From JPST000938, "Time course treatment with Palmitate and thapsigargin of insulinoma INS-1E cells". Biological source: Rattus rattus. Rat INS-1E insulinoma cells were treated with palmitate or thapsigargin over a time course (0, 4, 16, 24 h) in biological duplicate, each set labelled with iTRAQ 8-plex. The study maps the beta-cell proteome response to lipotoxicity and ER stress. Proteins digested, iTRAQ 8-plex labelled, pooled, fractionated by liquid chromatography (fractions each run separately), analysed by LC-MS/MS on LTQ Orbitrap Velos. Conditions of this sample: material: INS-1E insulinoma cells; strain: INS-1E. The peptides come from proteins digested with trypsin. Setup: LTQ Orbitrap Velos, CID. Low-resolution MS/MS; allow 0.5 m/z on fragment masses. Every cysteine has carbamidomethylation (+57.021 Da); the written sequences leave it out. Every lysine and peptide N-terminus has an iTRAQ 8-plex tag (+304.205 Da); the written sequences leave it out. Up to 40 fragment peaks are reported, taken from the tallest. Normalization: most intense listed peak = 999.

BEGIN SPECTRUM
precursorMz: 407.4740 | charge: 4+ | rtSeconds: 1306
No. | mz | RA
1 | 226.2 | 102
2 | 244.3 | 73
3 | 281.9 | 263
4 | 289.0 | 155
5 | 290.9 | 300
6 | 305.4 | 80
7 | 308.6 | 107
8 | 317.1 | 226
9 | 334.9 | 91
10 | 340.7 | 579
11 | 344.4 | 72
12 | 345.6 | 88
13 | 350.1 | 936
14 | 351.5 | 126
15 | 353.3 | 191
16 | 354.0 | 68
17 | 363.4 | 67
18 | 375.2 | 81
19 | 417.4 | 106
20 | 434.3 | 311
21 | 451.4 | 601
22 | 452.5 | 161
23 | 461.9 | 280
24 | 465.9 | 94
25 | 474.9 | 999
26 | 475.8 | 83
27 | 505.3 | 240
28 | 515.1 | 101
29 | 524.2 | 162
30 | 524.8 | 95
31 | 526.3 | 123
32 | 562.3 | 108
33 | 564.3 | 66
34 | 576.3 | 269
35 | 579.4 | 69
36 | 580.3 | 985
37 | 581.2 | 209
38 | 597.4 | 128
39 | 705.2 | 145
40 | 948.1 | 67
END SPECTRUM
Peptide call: EAAEQDVEK, 0.99
Calculated mass: 1625.8722 Da
Error: -3.2 ppm
Cleavages seen: 8 of 8
Measured neutral mass: 1625.867 Da
Identified fragments:
y1^2	226.2
y2^2	290.9
b4-18^2	344.4
b4^2	353.3
b5^2	417.4
b1	434.3
y1	451.4
y1+i	452.5
y5^2	461.9
b6-18^2	465.9
b6^2	474.9
b2	505.3
b7^2	524.2
y6^2	526.3
b3	576.3
y2	580.3
y2+i	581.2
y8^2	597.4
b4	705.2